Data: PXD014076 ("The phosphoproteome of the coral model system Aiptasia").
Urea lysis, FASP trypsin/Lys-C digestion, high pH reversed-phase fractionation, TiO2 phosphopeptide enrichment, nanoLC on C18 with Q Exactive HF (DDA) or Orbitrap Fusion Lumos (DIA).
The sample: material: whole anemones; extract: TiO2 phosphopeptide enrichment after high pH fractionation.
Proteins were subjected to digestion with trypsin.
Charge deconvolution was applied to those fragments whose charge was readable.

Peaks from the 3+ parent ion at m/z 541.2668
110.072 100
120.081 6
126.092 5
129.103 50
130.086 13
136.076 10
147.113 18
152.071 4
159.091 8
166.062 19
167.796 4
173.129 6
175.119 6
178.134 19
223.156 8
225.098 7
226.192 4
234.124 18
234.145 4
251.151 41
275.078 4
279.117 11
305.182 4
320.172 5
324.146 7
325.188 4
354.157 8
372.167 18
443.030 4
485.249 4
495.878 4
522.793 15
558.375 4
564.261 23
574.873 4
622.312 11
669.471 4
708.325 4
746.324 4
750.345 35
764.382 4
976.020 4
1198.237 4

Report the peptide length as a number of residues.
It contains 14 residues.

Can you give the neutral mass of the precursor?
From (m/z − 1.00728) × 3 we get 1620.779 Da.

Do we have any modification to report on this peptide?
No, none.

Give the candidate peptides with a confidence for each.
  LHSFHLHWGSDASK | firm

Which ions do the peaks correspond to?
imm H (110.07), y1-18 (129.10), b2 (251.15), y7 (750.35), y6 (564.26), int(HSF) (372.17), b4-18^2 (234.12), y1 (147.11), y1-17 (130.09), b5 (622.31), imm W (159.09), int(HSF-18) (354.16), a2 (223.16), int(HW) (324.15), int(HS) (225.10), imm F (120.08), b3-18 (320.17), y2 (234.15), b4 (485.25), y3 (305.18)

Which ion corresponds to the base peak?
Peak at m/z 110.072, assigned imm H: the immonium ion of histidine.

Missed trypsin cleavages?
The peptide contains none.

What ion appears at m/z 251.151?
The ion at m/z 251.151 is b2, corresponding to the first 2 residues (LH), charge 1+.

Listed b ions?
b2, b4 and b5.